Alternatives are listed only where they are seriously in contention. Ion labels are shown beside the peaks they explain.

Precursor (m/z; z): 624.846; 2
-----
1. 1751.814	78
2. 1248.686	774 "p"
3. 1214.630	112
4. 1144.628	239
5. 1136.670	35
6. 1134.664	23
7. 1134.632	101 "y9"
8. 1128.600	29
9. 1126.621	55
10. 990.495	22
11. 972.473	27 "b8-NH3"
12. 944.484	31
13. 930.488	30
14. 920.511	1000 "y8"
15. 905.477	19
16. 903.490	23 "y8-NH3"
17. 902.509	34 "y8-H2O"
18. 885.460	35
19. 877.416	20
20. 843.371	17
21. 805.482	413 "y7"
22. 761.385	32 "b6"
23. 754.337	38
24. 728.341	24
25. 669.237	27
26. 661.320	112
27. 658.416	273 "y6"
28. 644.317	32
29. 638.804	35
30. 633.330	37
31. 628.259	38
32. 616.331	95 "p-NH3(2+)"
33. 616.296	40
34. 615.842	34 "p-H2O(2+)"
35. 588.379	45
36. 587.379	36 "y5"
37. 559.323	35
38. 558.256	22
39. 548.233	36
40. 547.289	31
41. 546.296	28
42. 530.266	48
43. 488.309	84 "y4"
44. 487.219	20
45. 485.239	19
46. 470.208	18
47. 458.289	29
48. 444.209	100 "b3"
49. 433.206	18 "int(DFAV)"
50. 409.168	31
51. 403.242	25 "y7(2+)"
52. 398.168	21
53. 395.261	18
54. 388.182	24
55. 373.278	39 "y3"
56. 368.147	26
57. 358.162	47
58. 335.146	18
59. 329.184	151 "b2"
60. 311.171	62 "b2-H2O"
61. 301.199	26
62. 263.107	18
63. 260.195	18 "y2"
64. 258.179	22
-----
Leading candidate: NK[hydroxyisobutyryl]DFAVDIIK
Confidence: high, 90%
Alternatives: none close
Formula: C57H93N13O18
Calculated mass: 1247.6762 Da
Protein match: Inorganic pyrophosphatase (Ppa1, Q9D819)
Protein positions: 212-221
Precursor neutral mass: 1247.677 Da

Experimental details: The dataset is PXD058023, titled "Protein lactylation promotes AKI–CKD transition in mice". Organism: Mus musculus. The sample: material: kidney. The enzyme used for digestion was trypsin. MS used: timsTOF Pro. These are deconvoluted peaks, so an ion of higher charge, the precursor included, can appear at its 1+ m/z.